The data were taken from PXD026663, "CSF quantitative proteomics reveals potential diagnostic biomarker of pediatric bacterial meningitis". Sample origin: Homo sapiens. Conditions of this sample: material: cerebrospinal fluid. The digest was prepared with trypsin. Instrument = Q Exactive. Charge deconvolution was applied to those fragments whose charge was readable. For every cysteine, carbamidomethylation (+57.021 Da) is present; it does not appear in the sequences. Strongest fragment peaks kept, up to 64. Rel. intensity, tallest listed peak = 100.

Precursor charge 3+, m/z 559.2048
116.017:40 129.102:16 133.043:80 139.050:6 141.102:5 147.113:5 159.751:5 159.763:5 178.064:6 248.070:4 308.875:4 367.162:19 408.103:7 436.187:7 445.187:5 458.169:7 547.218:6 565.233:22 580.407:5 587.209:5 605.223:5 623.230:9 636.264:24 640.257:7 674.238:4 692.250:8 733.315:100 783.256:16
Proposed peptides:
  KSCCSCCPAECEK (prob. 99%)
Modified residues: only the fixed ones | Calculated mass: 1674.5929 Da | Mass error: -0.2 ppm | Explained intensity: 77% | Bond coverage: 7 of 12 | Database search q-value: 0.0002 | Stretches of unproven order: K1-S5, C11-E12
Fragment ions:
116.017 40 ?
129.102 16 y1-H2O
133.043 80 imm C(cam)
139.050 6 ?
141.102 5 ?
147.113 5 y1
159.751 5 ?
159.763 5 ?
178.064 6 ?
248.070 4 internal-SC
308.875 4 ?
367.162 19 y6++
408.103 7 internal-SCC
436.187 7 y3
445.187 5 ?
458.169 7 internal-CPAE
547.218 6 y4-H2O
565.233 22 y4
580.407 5 ?
587.209 5 internal-PAECE
605.223 5 b5-H2O
623.230 9 b5
636.264 24 y5
640.257 7 ?
674.238 4 ?
692.250 8 ?
733.315 100 y6
783.256 16 b6